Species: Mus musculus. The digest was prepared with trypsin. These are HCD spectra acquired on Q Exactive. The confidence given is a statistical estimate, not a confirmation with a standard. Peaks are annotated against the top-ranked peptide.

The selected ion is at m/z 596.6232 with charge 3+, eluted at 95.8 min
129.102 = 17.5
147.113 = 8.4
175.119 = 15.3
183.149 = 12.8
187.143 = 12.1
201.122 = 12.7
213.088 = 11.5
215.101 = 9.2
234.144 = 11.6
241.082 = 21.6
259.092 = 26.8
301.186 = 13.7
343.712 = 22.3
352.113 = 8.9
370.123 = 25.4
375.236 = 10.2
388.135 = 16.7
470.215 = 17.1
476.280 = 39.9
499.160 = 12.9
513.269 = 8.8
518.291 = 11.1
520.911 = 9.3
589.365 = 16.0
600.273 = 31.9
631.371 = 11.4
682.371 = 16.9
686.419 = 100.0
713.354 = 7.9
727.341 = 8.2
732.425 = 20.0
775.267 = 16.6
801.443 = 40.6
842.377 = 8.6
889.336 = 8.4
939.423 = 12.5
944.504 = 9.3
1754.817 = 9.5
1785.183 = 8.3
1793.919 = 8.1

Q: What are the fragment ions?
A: 175.12 = y1 | 201.12 = TV internal | 213.09 = DP internal | 215.10 = VD internal | 241.08 = b2-H2O | 259.09 = b2 | 343.71 = y6^2 | 370.12 = b3-H2O | 375.24 = y3 | 388.14 = b3 | 476.28 = y4 | 499.16 = b4-H2O | 589.37 = y5 | 686.42 = y6 | 775.27 = b6 | 801.44 = y7

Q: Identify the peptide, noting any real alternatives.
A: EEEEEELVDPLTTVR (confidence 99%)

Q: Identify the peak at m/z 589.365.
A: Peak at m/z 589.365, assigned y5: the last 5 residues (LTTVR), charge 1+.

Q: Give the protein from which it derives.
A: Cytochrome b-c1 complex subunit 6, mitochondrial (Uqcrh, P99028), residues 18 to 32.

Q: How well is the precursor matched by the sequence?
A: Expected m/z 596.6230; deviation +0.3 ppm.